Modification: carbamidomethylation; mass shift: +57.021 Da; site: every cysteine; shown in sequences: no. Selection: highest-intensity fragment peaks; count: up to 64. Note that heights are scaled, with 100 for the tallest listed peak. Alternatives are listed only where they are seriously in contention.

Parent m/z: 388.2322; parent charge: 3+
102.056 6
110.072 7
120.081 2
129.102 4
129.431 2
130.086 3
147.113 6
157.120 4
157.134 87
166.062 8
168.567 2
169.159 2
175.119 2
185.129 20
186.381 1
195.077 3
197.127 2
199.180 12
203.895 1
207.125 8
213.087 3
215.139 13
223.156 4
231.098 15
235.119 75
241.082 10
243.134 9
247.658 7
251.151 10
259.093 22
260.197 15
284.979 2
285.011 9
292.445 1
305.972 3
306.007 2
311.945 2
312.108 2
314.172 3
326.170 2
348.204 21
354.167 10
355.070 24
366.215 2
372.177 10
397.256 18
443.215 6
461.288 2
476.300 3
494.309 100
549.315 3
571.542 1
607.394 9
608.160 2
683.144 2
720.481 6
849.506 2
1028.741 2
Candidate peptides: {"ALEELIPHIK": 0.99}
Mods: none
Elemental formula: C54H91N13O15
Calculated mass: 1161.6758 Da
Precursor error: -0.8 ppm
Bonds covered: 8 of 9
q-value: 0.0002
Protein match: Xaa-Pro dipeptidase (proP, Q185M2)
Residues: 152-161
Species: Clostridioides difficile
Fragment annotation:
102.056 6 immonium E
110.072 7 immonium H
120.081 2 unassigned
129.102 4 y1-H2O+
129.431 2 unassigned
130.086 3 y1-NH3+
147.113 6 y1+
157.120 4 unassigned
157.134 87 a2+
166.062 8 unassigned
168.567 2 unassigned
169.159 2 unassigned
175.119 2 unassigned
185.129 20 b2+
186.381 1 unassigned
195.077 3 unassigned
197.127 2 unassigned
199.180 12 unassigned
203.895 1 unassigned
207.125 8 int PH-CO
213.087 3 unassigned
215.139 13 int LE-CO
223.156 4 int HI-CO
231.098 15 int EE-CO
235.119 75 int PH
241.082 10 int EE-H2O
243.134 9 int LE
247.658 7 y4++
251.151 10 int HI
259.093 22 int EE
260.197 15 y2+
284.979 2 unassigned
285.011 9 unassigned
292.445 1 unassigned
305.972 3 unassigned
306.007 2 unassigned
311.945 2 unassigned
312.108 2 unassigned
314.172 3 b3+
326.170 2 unassigned
348.204 21 int IPH
354.167 10 int LEE-H2O
355.070 24 unassigned
366.215 2 unassigned
372.177 10 int LEE
397.256 18 y3+
443.215 6 b4+
461.288 2 int LIPH
476.300 3 y4-H2O+
494.309 100 y4+
549.315 3 unassigned
571.542 1 unassigned
607.394 9 y5+
608.160 2 unassigned
683.144 2 unassigned
720.481 6 y6+
849.506 2 unassigned
1028.741 2 unassigned

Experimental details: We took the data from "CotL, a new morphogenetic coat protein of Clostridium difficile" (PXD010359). The sample comes from Clostridioides difficile 630. Spore protein pellets in 8 M urea/100 mM NH4HCO3, sonicated, reduced (TCEP), alkylated (iodoacetamide), digested with Lys-C then trypsin, C18 desalted; nLC-1000 coupled to Q Exactive HF, DDA. Conditions of this sample: strain: 630; material: spores; extract: total spore proteins, urea 8 M. Digestion enzyme: trypsin. Instrument and fragmentation method: Q Exactive HF, HCD.